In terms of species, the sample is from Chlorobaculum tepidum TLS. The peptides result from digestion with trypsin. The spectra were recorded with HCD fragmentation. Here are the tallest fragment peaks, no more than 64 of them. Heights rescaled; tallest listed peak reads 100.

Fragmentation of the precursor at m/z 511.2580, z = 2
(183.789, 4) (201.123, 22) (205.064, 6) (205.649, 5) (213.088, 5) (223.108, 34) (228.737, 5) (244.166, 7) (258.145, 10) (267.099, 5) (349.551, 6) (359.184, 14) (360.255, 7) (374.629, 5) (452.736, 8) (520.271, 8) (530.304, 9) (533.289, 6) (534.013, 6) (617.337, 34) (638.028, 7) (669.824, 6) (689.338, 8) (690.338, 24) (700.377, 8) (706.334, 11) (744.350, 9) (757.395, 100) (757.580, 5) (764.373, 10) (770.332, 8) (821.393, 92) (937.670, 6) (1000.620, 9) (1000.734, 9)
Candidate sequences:
  SIGM[Oxidation]SQNIR (0.99)
Mods: oxidation on M4
Formula: C40H72N14O15S
Theoretical neutral mass: 1020.5022 Da
Mass error: -0.8 ppm
Share of listed intensity explained: 55%
Bonds covered: 4 of 8
Protein: Enoyl-[acyl-carrier-protein] reductase [NADH] (fabI, Q8KFH6)
Residues: 98-106
Protein's organism: Chlorobaculum tepidum
Fragment matches: [(530.304, "y4"), (617.337, "y5 +S"), (764.373, "y6 +M[Oxidation]"), (821.393, "y7 +G"), (201.123, "b2 +SI"), (258.145, "b3 +G"), (700.377, "y6-CH4SO"), (757.395, "y7-CH4SO")]